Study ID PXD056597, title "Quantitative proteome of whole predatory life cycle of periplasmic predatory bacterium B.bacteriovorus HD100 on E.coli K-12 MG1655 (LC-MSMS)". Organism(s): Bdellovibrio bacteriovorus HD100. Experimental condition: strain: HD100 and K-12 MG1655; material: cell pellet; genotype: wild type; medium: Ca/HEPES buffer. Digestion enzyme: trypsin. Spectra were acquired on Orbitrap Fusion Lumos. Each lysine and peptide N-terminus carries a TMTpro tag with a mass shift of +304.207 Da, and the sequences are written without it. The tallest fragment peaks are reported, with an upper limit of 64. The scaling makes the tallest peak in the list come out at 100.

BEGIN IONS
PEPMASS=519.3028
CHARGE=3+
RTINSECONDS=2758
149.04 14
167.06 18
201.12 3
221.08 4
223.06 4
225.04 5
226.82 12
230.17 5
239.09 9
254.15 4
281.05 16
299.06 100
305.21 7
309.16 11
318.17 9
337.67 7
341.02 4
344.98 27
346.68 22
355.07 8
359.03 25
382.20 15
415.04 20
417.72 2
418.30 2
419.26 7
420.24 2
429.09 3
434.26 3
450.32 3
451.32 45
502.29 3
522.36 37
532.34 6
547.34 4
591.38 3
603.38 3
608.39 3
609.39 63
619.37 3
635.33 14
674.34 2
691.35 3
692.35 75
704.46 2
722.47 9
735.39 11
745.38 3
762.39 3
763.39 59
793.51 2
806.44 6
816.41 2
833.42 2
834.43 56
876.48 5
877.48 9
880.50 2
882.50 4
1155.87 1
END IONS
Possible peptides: {"GGTDGAALSAK": 0.99}
PTMs: only the fixed ones; Molecular formula: C54[13C]14H116N14[15N]4O22; Theoretical neutral mass: 1554.8863 Da; Matched intensity: 50%; Cleavages seen: 8 of 10; Protein match: Peptidase T (pepT, Q6MJ83); Residues: 362-372; Taxon: Bdellovibrio bacteriovorus; Precursor neutral mass: 1554.887 Da; Residues whose order the peaks leave open: G1-G2, T3-D4
Explained peaks: y1 (451.32), y2 (522.36), y3 (609.39), y4 (722.47), y5 (793.51), b2 (419.26), b4 (635.33), b5 (692.35), b6 (763.39), b7 (834.43), y3-H2O (591.38), y4-H2O (704.46), b3-H2O (502.29), b5-H2O (674.34), b6-H2O (745.38), b7-H2O (816.41), a6 (735.39), a7 (806.44), internal LS (201.12), tag ion (305.21)